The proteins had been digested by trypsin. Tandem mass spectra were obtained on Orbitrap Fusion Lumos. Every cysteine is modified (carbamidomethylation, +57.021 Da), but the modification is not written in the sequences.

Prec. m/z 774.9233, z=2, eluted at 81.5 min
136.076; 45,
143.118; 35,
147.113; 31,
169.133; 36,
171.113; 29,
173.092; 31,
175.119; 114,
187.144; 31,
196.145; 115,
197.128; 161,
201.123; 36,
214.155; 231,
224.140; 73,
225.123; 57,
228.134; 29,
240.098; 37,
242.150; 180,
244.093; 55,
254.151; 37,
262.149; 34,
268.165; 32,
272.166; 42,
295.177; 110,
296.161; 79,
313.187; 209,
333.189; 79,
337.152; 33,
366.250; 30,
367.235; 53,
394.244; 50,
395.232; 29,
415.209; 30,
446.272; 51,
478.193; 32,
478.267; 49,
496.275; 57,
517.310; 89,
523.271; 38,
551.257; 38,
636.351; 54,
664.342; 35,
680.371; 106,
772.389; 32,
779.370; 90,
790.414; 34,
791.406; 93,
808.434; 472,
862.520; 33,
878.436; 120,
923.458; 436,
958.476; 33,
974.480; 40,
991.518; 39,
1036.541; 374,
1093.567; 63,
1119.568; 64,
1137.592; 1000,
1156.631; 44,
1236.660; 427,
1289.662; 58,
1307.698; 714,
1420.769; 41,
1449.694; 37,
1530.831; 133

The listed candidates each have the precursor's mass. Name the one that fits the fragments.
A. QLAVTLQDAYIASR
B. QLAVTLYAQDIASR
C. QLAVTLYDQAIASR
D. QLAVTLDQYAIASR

QLAVTLDQYAIASR, candidate D. Matched fragment ions of the b and y series: 13 for A, 12 for B, 13 for C and 15 for D.

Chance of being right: 99%
Annotation: y10 at 1137.592, y12 at 1307.698, y7 at 808.434, y8 at 923.458, y11 at 1236.660, y9 at 1036.541, a2 at 214.155, b3 at 313.187, b2 at 242.150, y1 at 175.119, b3-18 at 295.177, y6 at 680.371, y7-17 at 791.406, y5 at 517.310, y3 at 333.189, b3-17 at 296.161, b2-18 at 224.140, b2-17 at 225.123, b5-17 at 496.275, internal DQ at 244.093, y4 at 446.272, b4-18 at 394.244, imm Y at 136.076, y13 at 1420.769, internal VT at 201.123, internal AV-28 at 143.118, y7-18 at 790.414, y2 at 262.149, internal DQYA at 478.193, internal AV at 171.113, b4-17 at 395.232